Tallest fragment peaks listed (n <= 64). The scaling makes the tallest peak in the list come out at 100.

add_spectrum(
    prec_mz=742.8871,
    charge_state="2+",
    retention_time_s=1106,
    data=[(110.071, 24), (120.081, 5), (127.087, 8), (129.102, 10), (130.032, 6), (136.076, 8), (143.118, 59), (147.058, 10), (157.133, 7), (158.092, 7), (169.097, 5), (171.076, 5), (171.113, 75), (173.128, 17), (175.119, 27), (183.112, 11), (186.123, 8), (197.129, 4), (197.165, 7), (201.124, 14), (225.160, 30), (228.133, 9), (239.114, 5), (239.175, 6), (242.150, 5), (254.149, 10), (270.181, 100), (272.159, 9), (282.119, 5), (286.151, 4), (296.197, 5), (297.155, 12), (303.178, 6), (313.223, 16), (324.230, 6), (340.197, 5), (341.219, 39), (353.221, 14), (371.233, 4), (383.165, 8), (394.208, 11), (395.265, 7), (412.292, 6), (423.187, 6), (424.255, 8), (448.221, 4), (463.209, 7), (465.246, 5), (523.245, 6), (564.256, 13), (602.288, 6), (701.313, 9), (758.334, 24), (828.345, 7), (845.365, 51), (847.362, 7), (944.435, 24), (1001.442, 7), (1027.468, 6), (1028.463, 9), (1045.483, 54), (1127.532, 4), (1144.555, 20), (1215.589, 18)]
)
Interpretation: GLVAVTVSGHTC[+57.0215]QR - high
Chemical formula: C61H105N21O20S; Precursor mass error: +2.1 ppm; Explained intensity: 74%; Bond coverage: 12 of 13; Protein match: Plasminogen (PLG, A0ABM5DNG9); Location: 307-320; Taxon: Vicugna pacos; Observed mass: 1483.760 Da
Peak assignments: 110.07 = immonium H; 143.12 = a2; 158.09 = y1-NH3; 171.11 = b2; 173.13 = internal VT-CO; 175.12 = y1; 183.11 = internal VT-H2O; 201.12 = internal VT; 239.11 = internal HT; 254.15 = internal AVT-H2O; 270.18 = b3; 272.16 = internal AVT; 282.12 = internal SGH; 286.15 = y2-NH3; 303.18 = y2; 313.22 = a4; 341.22 = b4; 383.17 = internal SGHT; 423.19 = y7++; 463.21 = y3; 523.25 = y9++; 564.26 = y4; 701.31 = y5; 758.33 = y6; 828.35 = y7-NH3; 845.37 = y7; 944.44 = y8; 1027.47 = y9-H2O; 1028.46 = y9-NH3; 1045.48 = y9; 1127.53 = y10-NH3; 1144.56 = y10; 1215.59 = y11

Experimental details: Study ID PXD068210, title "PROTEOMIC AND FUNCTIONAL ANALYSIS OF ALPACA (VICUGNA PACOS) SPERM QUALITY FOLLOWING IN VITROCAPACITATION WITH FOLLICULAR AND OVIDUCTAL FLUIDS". Material from Vicugna pacos was analysed. Experimental condition: material: follicular fluid; time: preovulatory (7-9 mm follicles). Digestion was done with trypsin. The peptide ions were fragmented by HCD; the mass spectrometer was Q Exactive.